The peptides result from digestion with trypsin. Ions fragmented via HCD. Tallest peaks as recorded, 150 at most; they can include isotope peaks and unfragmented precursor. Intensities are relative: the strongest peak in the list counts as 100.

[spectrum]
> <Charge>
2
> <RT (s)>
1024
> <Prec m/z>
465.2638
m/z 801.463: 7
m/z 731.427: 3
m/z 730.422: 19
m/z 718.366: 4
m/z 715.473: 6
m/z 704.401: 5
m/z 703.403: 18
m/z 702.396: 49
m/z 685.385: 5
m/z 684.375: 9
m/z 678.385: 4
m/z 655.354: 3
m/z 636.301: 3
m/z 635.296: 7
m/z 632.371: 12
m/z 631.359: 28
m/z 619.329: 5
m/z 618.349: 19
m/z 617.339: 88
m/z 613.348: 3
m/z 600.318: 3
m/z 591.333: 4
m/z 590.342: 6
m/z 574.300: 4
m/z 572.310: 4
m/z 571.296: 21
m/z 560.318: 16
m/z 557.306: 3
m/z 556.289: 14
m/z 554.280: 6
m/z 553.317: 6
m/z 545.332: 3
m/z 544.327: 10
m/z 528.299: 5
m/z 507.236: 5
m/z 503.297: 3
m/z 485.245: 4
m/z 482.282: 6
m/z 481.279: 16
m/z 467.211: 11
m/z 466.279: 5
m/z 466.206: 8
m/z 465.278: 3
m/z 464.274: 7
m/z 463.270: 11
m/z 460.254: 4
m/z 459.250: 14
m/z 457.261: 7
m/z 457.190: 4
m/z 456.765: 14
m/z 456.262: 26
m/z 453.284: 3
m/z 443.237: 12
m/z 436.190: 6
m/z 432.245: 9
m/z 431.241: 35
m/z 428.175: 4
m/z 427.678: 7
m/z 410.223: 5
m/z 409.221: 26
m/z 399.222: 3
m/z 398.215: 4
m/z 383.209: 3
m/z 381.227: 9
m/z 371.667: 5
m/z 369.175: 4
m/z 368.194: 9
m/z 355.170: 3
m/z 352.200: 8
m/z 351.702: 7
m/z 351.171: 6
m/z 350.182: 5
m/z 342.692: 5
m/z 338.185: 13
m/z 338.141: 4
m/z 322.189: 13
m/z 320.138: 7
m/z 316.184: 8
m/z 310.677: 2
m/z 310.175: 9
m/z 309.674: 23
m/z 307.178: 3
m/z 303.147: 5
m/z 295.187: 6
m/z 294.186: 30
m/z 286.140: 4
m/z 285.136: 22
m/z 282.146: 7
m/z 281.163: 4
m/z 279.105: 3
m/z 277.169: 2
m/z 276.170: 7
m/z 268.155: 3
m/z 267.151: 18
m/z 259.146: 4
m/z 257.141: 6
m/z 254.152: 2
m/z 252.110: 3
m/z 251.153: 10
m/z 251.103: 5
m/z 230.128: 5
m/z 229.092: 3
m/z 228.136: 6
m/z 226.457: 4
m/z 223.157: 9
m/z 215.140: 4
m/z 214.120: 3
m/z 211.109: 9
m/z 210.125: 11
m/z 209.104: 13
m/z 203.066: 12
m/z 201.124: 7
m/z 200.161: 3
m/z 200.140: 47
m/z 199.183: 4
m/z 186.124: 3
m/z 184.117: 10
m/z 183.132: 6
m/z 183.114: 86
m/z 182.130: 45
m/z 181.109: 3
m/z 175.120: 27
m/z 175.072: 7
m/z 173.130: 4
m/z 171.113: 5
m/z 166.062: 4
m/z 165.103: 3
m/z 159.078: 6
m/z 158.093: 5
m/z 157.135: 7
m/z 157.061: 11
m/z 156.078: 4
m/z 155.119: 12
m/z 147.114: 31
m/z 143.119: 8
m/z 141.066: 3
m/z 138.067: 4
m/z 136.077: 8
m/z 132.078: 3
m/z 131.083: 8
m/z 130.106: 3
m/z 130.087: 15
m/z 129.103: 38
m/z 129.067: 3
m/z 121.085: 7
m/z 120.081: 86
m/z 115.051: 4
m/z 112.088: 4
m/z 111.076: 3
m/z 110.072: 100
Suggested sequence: QVASIHFK
Probability correct: 99%
Modifications: none
Elemental formula: C43H68N12O11
Matched intensity: 57%
Backbone bonds with an ion: 7 of 7
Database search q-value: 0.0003
Neutral mass: 928.513 Da
Order not fixed by the main ion series: none
Ion assignments: y(1) +K (147.114), y(2) +F (294.186), y(3) +H (431.241), y(4) +I (544.327), y(5) +S (631.359), y(5)^2 (316.184), y(6) +A (702.396), y(6)^2 (351.702), y(7) +V (801.463), b(2) +QV (228.136), y(1)-H2O (129.103), y(1)-NH3 (130.087), y(2)-H2O (276.170), y(5)-H2O (613.348), y(5)-H2O^2 (307.178), b(2)-H2O (210.125), b(2)-NH3 (211.109), b(3)-H2O (281.163), b(3)-NH3 (282.146), b(4)-H2O (368.194), b(4)-NH3 (369.175), b(5)-H2O (481.279), b(6)-NH3 (619.329), b(6)-H2O^2 (309.674), b(7)-H2O^2 (383.209), a(2) (200.140), prec-H2O^2 (456.262), int. AS-CO (131.083), int. AS-H2O (141.066), int. VA-CO (143.119), int. AS (159.078), int. VA (171.113), int. SI-CO (173.130), int. SI-H2O (183.114), int. SI (201.124), int. IH-CO (223.157), int. IH (251.153), int. HF-CO (257.141), int. HF (285.136), int. SIH (338.185), int. ASIH (409.221), imm(H) (110.072), imm(F) (120.081), imm(H) iso1 (111.076), imm(F) iso1 (121.085), y(1)-H2O iso1 (130.106), int. SI-H2O iso1 (184.117), int. HF iso1 (286.140), y(2) iso1 (295.187), b(6)-H2O^2 iso1 (310.175), b(6)-H2O^2 iso2 (310.677), int. ASIH iso1 (410.223), y(3) iso1 (432.245), prec-H2O^2 iso1 (456.765), b(5)-H2O iso1 (482.282), y(4) iso1 (545.332), y(6) iso1 (703.403), y(6) iso2 (704.401)